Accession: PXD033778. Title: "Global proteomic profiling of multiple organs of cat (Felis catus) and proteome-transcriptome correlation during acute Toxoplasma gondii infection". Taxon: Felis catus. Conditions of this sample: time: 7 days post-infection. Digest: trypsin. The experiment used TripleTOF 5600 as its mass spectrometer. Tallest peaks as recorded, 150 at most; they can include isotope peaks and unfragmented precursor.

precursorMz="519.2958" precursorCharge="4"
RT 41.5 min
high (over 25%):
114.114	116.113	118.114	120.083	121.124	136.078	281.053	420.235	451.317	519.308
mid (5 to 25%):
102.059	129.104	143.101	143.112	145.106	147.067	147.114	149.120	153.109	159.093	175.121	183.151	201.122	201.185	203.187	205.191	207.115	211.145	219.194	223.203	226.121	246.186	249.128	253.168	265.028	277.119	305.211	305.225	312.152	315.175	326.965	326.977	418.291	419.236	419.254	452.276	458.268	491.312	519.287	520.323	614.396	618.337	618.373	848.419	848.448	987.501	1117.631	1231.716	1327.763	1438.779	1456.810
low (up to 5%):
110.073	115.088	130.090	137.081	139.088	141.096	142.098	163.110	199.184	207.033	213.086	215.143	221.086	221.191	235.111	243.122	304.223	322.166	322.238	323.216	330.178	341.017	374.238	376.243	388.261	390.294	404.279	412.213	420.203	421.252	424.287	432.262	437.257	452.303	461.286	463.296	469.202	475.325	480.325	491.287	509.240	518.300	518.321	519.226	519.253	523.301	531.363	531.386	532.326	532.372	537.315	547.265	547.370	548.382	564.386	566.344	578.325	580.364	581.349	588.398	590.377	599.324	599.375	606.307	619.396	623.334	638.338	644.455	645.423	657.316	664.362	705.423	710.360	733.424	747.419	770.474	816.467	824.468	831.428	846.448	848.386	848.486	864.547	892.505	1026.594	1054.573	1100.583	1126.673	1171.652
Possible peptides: {"[iTRAQ8plex]-DVVEPLLRPQWYVR": 0.99}
PTMs: an iTRAQ 8-plex tag on the N-terminus | Elemental formula: C90[13C]7H152N25[15N]O24 | Theoretical neutral mass: 2073.1678 Da | Matched intensity: 32% | Bond coverage: 8 of 13 | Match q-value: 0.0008 | Species: Felis catus
Annotated peaks: 114.114 reporter ion, 116.113 reporter ion, 118.114 reporter ion, 136.078 imm(Y), 137.081 imm(Y) M+1, 159.093 imm(W), 175.121 y1, 305.211 whole tag, 420.235 b1, 437.257 y3, 491.312 a2, 590.377 a3, 606.307 y4-NH3, 618.373 b3, 623.334 y4, 747.419 b4, 831.428 y6-NH3, 848.448 y6, 892.505 b12-NH3^2, 987.501 y7-NH3, 1100.583 y8-NH3, 1117.631 y8, 1327.763 y10, 1438.779 y11-H2O, 1456.810 y11